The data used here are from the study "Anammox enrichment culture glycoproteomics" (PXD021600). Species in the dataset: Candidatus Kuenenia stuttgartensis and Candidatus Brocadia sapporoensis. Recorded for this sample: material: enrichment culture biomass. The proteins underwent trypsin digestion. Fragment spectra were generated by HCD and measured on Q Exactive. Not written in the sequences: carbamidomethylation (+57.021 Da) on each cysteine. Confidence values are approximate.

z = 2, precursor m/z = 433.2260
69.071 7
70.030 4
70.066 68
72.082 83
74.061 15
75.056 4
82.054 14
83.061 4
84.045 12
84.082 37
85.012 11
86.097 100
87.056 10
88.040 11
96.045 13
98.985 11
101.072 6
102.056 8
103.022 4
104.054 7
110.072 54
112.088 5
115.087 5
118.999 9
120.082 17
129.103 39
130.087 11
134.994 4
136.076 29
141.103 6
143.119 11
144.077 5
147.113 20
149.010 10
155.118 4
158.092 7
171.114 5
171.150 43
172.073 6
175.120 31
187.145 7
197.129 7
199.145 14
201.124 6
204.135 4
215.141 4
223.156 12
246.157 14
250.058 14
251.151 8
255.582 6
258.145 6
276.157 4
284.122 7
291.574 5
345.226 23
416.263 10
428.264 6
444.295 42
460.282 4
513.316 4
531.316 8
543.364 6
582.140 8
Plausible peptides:
1) NGYAALEK: 98%
Modifications: none; Explained intensity: 31%; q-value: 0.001; Source protein: Similar to nuoF subunit of the NADH:ubiquinone oxidoreductase (nuoF, Q1PYY3); Protein positions: 158-165; Taxon: Kuenenia stuttgartiensis; Stretches of unproven order: N1-G2, A5-L6
Annotated peaks:
69.071 7 none
70.030 4 none
70.066 68 none
72.082 83 none
74.061 15 none
75.056 4 none
82.054 14 none
83.061 4 none
84.045 12 Imm-E-H2O
84.082 37 Imm-K-NH3
85.012 11 none
86.097 100 Imm-L/I
87.056 10 a1
88.040 11 none
96.045 13 none
98.985 11 none
101.072 6 none
102.056 8 Imm-E
103.022 4 none
104.054 7 none
110.072 54 none
112.088 5 none
115.087 5 none
118.999 9 none
120.082 17 none
129.103 39 y1-H2O
130.087 11 y1-NH3
134.994 4 none
136.076 29 Imm-Y
141.103 6 none
143.119 11 none
144.077 5 a2
147.113 20 y1
149.010 10 none
155.118 4 none
158.092 7 none
171.114 5 none
171.150 43 none
172.073 6 b2
175.120 31 none
187.145 7 none
197.129 7 none
199.145 14 none
201.124 6 none
204.135 4 none
215.141 4 none
223.156 12 none
246.157 14 none
250.058 14 none
251.151 8 none
255.582 6 none
258.145 6 y2-H2O
276.157 4 y2
284.122 7 none
291.574 5 none
345.226 23 none
416.263 10 none
428.264 6 none
444.295 42 none
460.282 4 y4
513.316 4 none
531.316 8 y5
543.364 6 none
582.140 8 none